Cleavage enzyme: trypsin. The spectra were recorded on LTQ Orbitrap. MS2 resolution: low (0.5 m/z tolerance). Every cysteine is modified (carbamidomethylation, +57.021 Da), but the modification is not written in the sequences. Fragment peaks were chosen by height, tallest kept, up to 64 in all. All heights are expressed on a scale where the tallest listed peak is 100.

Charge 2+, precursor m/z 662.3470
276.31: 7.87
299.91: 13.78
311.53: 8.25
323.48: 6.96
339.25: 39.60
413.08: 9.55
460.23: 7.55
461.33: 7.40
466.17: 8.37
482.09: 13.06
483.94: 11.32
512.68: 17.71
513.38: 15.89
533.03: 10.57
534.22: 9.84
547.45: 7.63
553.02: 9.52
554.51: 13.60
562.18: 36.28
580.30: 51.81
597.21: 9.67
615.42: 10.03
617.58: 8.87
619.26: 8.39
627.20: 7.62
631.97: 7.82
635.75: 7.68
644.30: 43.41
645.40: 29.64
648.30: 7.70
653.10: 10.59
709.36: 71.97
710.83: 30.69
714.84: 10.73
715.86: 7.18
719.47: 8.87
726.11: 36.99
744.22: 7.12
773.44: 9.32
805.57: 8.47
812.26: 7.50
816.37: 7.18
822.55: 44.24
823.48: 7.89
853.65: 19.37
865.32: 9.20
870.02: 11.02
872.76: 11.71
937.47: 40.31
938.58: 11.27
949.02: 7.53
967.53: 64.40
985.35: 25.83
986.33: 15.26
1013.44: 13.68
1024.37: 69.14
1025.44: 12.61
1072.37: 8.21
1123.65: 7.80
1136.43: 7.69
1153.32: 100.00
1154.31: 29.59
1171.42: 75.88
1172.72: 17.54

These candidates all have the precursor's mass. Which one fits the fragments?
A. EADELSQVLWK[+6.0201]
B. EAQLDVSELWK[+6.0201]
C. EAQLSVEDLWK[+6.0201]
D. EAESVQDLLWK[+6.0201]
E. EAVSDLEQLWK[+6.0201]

Candidate E.

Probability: 99%
Fragment matches:
b3 299.91
y2 339.25
y7-H2O^2 460.23
y8^2 512.68
y9^2 or y4-H2O 562.18
y4 580.30
b6-H2O 597.21
b6 615.42
precursor-H2O^2 653.10
y5 709.36
b7 744.22
y6 822.55
y6 isotope 823.48
y7 937.47
y7 isotope 938.58
b9 985.35
b9 isotope 986.33
y8 1024.37
y8 isotope 1025.44
y9 1123.65
b10 1171.42